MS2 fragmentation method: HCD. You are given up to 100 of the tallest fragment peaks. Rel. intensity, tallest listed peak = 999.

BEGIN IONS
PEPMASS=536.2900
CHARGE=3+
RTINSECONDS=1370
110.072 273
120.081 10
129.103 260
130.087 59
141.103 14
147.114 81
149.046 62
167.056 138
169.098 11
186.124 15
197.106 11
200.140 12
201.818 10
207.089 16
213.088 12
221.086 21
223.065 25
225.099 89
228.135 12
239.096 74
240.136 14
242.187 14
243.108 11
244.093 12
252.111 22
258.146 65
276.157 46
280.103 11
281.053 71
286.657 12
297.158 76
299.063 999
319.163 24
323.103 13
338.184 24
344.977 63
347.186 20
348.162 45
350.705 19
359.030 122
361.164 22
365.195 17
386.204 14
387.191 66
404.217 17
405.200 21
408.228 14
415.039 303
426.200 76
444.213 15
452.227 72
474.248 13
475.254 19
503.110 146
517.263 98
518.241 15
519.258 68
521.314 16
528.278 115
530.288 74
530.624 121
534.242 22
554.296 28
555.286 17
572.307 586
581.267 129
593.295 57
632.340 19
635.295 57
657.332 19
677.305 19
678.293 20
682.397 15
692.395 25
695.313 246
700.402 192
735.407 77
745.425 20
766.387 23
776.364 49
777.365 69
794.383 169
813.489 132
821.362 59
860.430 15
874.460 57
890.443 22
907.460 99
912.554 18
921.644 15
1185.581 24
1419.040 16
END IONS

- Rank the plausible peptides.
  1. HSLNENVLKPAQEK (90%)

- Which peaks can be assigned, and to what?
  147.11	y1
276.16	y2
404.22	y3
475.25	y4
572.31	y5
286.66	y5(2+)
700.40	y6
350.71	y6(2+)
813.49	y7
912.55	y8
735.41	y13(2+)
225.10	b2
338.18	b3
452.23	b4
581.27	b5
695.31	b6
348.16	b6(2+)
794.38	b7
907.46	b8
129.10	y1-18
130.09	y1-17
258.15	y2-18
386.20	y3-18
387.19	y3-17
554.30	y5-18
555.29	y5-17
682.40	y6-18
207.09	b2-18
677.31	b6-18
678.29	b6-17
890.44	b8-17
197.11	a2
766.39	a7
530.29	p-18(3+)
141.10	int(PA-28)
169.10	int(PA)
200.14	int(LN-28)
228.14	int(LN)
242.19	int(LK)
244.09	int(NE)
297.16	int(PAQ)
426.20	int(PAQE)
444.21	int(SLNE)
110.07	imm. H
530.62	p-18(3+) 13C